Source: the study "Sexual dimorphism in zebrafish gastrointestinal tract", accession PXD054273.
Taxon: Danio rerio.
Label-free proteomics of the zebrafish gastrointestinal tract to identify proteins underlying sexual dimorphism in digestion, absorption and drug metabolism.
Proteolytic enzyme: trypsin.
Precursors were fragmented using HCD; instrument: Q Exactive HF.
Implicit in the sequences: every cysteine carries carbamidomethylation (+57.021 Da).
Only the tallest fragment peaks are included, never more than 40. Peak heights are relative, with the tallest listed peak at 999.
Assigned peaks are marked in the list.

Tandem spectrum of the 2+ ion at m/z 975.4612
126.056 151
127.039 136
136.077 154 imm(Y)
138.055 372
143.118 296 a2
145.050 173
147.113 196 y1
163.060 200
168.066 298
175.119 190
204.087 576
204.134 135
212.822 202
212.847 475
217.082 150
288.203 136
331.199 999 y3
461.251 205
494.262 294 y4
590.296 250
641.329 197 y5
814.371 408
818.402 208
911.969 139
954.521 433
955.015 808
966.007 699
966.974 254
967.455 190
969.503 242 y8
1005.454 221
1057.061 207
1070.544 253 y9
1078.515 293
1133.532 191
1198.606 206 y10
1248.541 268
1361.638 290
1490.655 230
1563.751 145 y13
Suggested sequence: GIDTSDYQTTQVFYPSK [99%]
Modifications: none
Monoisotopic mass: 1948.9054 Da
Matched intensity: 26%
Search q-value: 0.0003
Protein: Prolyl endopeptidase isoform X1 (LOC101886774, A0AC58I1G7)
Residues: 428-444
Organism: Danio rerio
Observed mass: 1948.908 Da
Residues the ladder does not order: G1-T4, S5-Y7, T10-V12, P15-S16